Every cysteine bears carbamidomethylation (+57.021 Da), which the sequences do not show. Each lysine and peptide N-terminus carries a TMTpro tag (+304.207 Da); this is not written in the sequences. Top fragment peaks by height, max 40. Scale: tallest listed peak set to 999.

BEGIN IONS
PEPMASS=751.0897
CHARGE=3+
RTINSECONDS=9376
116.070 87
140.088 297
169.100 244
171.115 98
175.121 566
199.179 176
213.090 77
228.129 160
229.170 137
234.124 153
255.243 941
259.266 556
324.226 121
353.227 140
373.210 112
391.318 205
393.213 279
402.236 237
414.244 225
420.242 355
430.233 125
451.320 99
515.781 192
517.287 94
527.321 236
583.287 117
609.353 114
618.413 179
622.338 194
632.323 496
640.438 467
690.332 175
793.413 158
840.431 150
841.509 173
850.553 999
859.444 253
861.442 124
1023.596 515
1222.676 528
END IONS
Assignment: DPDLGGAVSLGDPLLLPAAR
Confidence in the match: 0.90
Next best: n/a
Modifications: only the fixed ones; Monoisotopic mass: 2250.2544 Da; Mass error: -3.2 ppm; Taxon: Cricetulus griseus; Neutral mass: 2250.247 Da; Stretches of unproven order: L4-G6, A7-D12, P13-L15, P17-A19
Peak annotations: y1 (175.121), internal PLL (324.226), y4 (414.244), b1 (420.242), b2 (517.287), y5 (527.321), b3 (632.323), y8 (850.553), b6 (859.444)

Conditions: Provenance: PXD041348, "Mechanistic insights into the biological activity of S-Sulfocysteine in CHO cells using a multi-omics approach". The sample analysed here came from Cricetulus griseus. The study examines how S-sulfocysteine, a cysteine derivative used in feeds, is taken up and metabolized by antibody-producing CHO-K1 GS cells during a fed-batch process. Cells fed cysteine or S-sulfocysteine were sampled over culture days for metabolomics and TMT-based proteomics. These runs are high-pH fractions of one TMT-multiplexed day-10 proteome sample. Digest: trypsin. The instrument used was timsTOF Pro.